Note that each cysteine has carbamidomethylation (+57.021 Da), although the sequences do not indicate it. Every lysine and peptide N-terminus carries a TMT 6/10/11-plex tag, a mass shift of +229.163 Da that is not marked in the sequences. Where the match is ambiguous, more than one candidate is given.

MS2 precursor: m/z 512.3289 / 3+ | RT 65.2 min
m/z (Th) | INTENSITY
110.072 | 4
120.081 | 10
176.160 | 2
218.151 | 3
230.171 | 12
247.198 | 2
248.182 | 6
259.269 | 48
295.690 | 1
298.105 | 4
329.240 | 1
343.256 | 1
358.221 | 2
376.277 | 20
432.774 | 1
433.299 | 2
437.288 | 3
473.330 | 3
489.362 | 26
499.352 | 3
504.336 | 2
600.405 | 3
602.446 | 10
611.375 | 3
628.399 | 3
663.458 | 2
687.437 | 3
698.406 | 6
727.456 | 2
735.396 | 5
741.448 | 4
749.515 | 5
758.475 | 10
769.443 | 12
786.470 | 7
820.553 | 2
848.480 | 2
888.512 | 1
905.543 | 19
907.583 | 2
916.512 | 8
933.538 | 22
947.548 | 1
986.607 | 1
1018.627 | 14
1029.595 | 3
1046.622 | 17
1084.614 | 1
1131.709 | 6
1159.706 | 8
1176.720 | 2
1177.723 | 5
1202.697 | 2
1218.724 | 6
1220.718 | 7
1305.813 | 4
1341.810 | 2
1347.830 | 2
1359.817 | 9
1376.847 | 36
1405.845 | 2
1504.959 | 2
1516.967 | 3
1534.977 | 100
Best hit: LRESAFLLK
Est. probability: 99%
Competing matches: none in contention
Formula: C66[13C]8H125N15[15N]2O17; Precursor error: +0.0 ppm; Matched intensity: 63%; Bond coverage: 7 of 8; From protein: DNA topoisomerase 4 subunit B (parE, Q59192); Protein's organism: Bacillus subtilis
Fragment assignments:
ion	m/z
prec	1534.977
y2	489.362
b6	933.538
y1	376.277
a6	905.543
b7	1046.622
a7	1018.627
tag ion	230.171
b5-NH3	769.443
y3	602.446
a5	758.475
imm. F	120.081
b6-NH3	916.512
b8	1159.706
b5	786.470
a8	1131.709
b4-NH3	698.406
y4	749.515
a3	600.405
b3-NH3	611.375
b7-NH3	1029.595
b3	628.399
b4²⁺	358.221
y5	820.553
y6	907.583
b1	343.256

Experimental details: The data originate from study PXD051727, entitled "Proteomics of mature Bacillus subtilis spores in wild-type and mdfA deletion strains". The material is from Bacillus subtilis PY79. The protein sample was treated with trypsin for digestion. The spectra were recorded on Orbitrap Fusion.